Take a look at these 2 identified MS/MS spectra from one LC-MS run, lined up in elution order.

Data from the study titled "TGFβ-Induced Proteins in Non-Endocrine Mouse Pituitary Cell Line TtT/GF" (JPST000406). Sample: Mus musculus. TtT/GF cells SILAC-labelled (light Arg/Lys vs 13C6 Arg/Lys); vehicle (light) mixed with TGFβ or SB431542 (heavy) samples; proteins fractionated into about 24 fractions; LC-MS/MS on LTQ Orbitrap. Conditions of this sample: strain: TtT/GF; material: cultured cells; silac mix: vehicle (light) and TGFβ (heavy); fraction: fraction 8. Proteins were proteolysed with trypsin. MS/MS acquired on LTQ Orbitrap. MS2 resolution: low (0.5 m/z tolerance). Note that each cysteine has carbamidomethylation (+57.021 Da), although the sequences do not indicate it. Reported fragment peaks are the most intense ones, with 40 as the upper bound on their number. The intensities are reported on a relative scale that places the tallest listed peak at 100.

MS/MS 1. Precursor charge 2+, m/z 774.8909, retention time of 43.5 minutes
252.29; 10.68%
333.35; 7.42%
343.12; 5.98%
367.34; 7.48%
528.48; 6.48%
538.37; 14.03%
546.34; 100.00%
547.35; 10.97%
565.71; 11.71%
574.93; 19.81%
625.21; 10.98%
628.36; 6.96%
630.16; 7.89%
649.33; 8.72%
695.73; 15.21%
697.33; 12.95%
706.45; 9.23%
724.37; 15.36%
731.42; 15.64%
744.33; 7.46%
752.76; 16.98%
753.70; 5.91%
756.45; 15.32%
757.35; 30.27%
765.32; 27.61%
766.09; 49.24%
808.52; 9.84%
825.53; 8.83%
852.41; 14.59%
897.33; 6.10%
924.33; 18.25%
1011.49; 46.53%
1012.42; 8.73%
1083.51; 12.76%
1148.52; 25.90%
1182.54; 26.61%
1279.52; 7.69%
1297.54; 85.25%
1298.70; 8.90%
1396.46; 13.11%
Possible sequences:
1. SALEHSVQCAVDVK(+6) (confident)
Explained peaks:
- y2, 252.29
- y3, 367.34
- b5, 538.37
- y10^2, 574.93
- b6, 625.21
- y11-18^2, 630.16
- b12^2, 649.33
- y12^2, 695.73
- y6, 697.33
- b7-18, 706.45
- b7, 724.37
- y13^2, 731.42
- p-18^2, 766.09
- y7, 825.53
- b8, 852.41
- y8, 924.33
- y9, 1011.49
- b10, 1083.51
- y10, 1148.52
- b11, 1182.54
- b12-18, 1279.52
- b12, 1297.54
- b12 isotope, 1298.70

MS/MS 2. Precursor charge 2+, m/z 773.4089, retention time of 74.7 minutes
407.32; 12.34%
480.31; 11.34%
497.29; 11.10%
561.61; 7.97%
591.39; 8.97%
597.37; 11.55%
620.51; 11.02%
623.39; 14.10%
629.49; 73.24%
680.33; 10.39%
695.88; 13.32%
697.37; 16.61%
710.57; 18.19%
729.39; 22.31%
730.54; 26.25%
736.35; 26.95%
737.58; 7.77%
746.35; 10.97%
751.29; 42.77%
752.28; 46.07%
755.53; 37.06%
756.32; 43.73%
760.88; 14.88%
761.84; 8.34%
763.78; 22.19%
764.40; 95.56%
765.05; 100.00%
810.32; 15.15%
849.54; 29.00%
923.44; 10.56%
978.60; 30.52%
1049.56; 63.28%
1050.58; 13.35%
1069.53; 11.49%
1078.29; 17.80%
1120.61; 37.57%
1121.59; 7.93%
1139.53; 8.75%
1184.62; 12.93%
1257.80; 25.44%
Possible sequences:
1. CQHAAEIITDLLR(+6) (confident)
Explained peaks:
- y3, 407.32
- b4, 497.29
- y11-18^2, 620.51
- y5, 623.39
- y11^2, 629.49
- b6-17, 680.33
- b6, 697.37
- y6, 736.35
- p-18^2, 764.40
- b7, 810.32
- y7, 849.54
- b8, 923.44
- y8, 978.60
- y9, 1049.56
- y9 isotope, 1050.58
- y10, 1120.61
- b10, 1139.53
- y11, 1257.80